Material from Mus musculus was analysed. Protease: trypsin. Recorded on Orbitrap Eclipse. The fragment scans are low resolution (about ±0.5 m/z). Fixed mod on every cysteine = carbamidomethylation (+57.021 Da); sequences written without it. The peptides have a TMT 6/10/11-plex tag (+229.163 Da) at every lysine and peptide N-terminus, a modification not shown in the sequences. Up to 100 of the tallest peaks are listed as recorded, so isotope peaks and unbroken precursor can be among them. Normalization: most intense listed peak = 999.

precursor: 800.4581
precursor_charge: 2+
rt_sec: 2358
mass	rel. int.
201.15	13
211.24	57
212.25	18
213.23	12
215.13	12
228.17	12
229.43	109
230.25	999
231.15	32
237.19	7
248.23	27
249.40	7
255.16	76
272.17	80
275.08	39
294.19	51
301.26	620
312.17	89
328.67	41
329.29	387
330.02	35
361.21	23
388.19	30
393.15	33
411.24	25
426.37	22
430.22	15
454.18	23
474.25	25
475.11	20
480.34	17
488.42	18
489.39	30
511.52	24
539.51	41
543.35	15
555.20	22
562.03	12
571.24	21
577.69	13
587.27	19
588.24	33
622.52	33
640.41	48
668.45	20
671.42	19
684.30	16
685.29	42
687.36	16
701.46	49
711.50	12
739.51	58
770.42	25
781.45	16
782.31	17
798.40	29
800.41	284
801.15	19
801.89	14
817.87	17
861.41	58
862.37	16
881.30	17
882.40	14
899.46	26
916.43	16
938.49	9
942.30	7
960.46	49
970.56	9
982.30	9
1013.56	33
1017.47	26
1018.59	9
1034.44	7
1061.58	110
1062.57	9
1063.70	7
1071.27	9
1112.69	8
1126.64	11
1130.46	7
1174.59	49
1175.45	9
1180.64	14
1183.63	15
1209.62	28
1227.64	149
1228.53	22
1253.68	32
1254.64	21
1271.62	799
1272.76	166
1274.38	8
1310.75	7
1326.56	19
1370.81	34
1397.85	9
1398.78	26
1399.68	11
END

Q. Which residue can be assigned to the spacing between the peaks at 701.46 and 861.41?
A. Gap: 159.95 | Match: cysteine (C) with carbamidomethylation | Residue mass: 160.03

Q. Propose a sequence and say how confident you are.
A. VPITVCNLTTPR (0.99)

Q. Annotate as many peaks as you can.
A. 272.17 is y2, 474.25 is y4, 701.46 is y6, 861.41 is y7, 960.46 is y8, 1061.58 is y9, 1174.59 is y10, 1271.62 is y11, 329.29 is b1, 426.37 is b2, 539.51 is b3, 640.41 is b4, 739.51 is b5, 899.46 is b6, 1013.56 is b7, 1227.64 is b9, 255.16 is y2-17, 1253.68 is y11-18, 622.52 is b4-18, 1209.62 is b9-18, 301.26 is a1, 511.52 is a3, 862.37 is y7+i, 1062.57 is y9+i, 1175.45 is y10+i, 1228.53 is b9+i, 1272.76 is y11+i

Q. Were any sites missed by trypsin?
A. No site was missed.